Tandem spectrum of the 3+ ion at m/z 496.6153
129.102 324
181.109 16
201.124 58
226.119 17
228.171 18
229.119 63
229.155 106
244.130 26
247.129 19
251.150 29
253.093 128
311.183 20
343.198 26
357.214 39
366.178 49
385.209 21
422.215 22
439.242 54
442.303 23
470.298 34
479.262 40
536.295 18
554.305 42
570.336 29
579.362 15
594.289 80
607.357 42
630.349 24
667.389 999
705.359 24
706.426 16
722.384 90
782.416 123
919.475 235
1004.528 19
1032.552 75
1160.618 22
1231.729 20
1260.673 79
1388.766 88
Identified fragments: y2 +PL = 229.155 | y4 +GA = 357.214 | y6 +GR = 570.336 | y7 +P = 667.389 | y8 +D = 782.416 | y9 +H = 919.475 | y10 +I = 1032.552 | y12 +DI = 1260.673 | y13 +K = 1388.766 | b2 +VK = 228.171 | b3 +D = 343.198 | b6 +IIH = 706.426 | b12(2+) = 630.349 | b9-H2O(2+) = 479.262 | int DI-CO = 201.124 | int GAP = 226.119 | int DI = 229.119 | int KD = 244.130 | int IH = 251.150 | int HD = 253.093 | int PGR = 311.183 | int IHD = 366.178 | int PGRGA = 439.242 | int KDII = 470.298 | int PGRGAP = 536.295
Peptide matches:
1. VKDIIHDPGRGAPL (99%)
Mods: none
Formula: C66H110N20O19
Monoisotopic mass: 1486.8256 Da
Taxon: Caenorhabditis elegans
Precursor neutral mass: 1486.824 Da
Residues whose order the peaks leave open: G9-R10, G11-A12, P13-L14

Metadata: Sample: Caenorhabditis elegans. Recorded for this sample: strain: syp-4::ha(ie29); gfp::cosa-1(meIs8); genotype: HA-tagged SYP-4, GFP-tagged COSA-1; material: meiotic nuclei from germline; time: young adult (48 hours after L1); medium: peptone-enriched nematode growth medium with E. coli OP50; treatment: bait: anti-HA antibody (SYP-4::HA); extract: anti-HA immunoprecipitation, in-gel digestion. Protease used: chymotrypsin.